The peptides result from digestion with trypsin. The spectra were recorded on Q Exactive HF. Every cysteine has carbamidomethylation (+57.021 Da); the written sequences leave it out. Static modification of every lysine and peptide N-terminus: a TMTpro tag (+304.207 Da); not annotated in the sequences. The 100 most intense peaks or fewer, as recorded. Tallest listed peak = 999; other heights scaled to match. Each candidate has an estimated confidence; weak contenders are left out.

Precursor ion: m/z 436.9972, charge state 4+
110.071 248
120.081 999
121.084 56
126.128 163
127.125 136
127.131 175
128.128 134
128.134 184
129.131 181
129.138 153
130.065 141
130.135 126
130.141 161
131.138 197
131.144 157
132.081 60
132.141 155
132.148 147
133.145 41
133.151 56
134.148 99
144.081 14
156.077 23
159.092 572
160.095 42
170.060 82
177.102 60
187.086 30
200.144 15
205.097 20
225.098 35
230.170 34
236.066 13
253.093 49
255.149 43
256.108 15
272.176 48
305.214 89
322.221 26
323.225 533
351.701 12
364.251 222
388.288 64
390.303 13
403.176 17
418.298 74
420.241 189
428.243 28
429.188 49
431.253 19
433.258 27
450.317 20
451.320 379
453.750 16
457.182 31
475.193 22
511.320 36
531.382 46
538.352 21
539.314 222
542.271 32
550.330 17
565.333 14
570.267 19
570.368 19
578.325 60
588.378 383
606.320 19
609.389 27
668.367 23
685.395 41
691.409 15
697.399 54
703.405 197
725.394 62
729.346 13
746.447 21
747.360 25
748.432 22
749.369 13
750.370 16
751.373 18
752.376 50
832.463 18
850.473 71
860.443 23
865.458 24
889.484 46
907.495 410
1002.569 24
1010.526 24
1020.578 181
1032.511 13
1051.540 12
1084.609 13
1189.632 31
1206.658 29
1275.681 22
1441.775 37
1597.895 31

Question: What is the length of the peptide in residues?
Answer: Residues: 9.

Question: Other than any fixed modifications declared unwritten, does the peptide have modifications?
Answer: None to report.

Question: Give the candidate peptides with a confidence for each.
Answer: FSWLGFDHK, confident

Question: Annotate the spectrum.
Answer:
- imm H, 110.071
- imm F, 120.081
- imm F 13C, 121.084
- reporter, 126.128
- reporter, 127.125
- reporter, 127.131
- reporter, 128.128
- reporter, 128.134
- reporter, 129.131
- reporter, 129.138
- reporter, 130.135
- reporter, 130.141
- reporter, 131.138
- reporter, 131.144
- reporter, 132.141
- reporter, 132.148
- reporter, 133.145
- reporter, 133.151
- reporter, 134.148
- imm W, 159.092
- imm W 13C, 160.095
- int GF-28, 177.102
- int GF, 205.097
- int DH-28, 225.098
- int DH, 253.093
- intact tag, 305.214
- y1, 451.320
- int GFDH, 457.182
- a2, 511.320
- b2, 539.314
- y2-18, 570.368
- y2, 588.378
- y3-18, 685.395
- a3, 697.399
- y3, 703.405
- b3, 725.394
- y4-18, 832.463
- y4, 850.473
- y5-18, 889.484
- y5, 907.495
- y6-18, 1002.569
- y6, 1020.578
- y7-17, 1189.632
- y7, 1206.658
- y8-18, 1275.681

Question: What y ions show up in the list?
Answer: y1, y2, y3, y4, y5, y6 and y7.

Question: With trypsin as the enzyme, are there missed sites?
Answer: Missed cleavages: none.